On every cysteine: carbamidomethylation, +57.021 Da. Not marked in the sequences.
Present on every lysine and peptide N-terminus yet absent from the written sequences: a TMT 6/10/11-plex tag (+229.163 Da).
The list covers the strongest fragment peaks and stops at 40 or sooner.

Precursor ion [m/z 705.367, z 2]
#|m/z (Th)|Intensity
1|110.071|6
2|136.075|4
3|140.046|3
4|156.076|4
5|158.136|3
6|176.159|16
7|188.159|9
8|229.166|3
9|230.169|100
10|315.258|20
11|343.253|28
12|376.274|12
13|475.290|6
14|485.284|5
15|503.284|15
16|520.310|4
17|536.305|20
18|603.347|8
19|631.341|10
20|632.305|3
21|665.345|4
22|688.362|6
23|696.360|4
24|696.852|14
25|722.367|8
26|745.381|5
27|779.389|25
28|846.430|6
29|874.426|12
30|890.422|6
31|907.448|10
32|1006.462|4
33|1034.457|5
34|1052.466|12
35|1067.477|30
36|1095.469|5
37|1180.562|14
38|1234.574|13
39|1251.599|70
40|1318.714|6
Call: LCQGGQ[+0.9840]CK
P(correct): 0.99
Competing matches: none in contention
Modifications: deamidation on Q6
Molecular formula: C52[13C]8H102N14[15N]2O18S2
Calculated mass: 1408.7209 Da
Intensity explained: 66%
Backbone bonds with an ion: 7 of 7
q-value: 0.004
Protein: Uncharacterized protein (NEMVEDRAFT_v1g11770, A7SBY8)
Organism: Nematostella vectensis
Peak labels: cleaved tag 230.169, a1 315.258, b1 343.253, y1 376.274, a2 475.290, b2 503.284, y2 536.305, a3 603.347, b3 631.341, y3 665.345, b4 688.362, precursor-H2O^2 696.360, precursor-NH3^2 696.852, y4 722.367, b5 745.381, y5 779.389, a6 846.430, b6 874.426, y6-NH3 890.422, y6 907.448, a7 1006.462, b7 1034.457, y7 1067.477

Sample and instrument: The sample under study is from Nematostella vectensis. The sample: material: decellularized mesoglea (extracellular matrix). Enzymatic digestion was performed using trypsin. Tandem mass spectra were obtained on Q Exactive.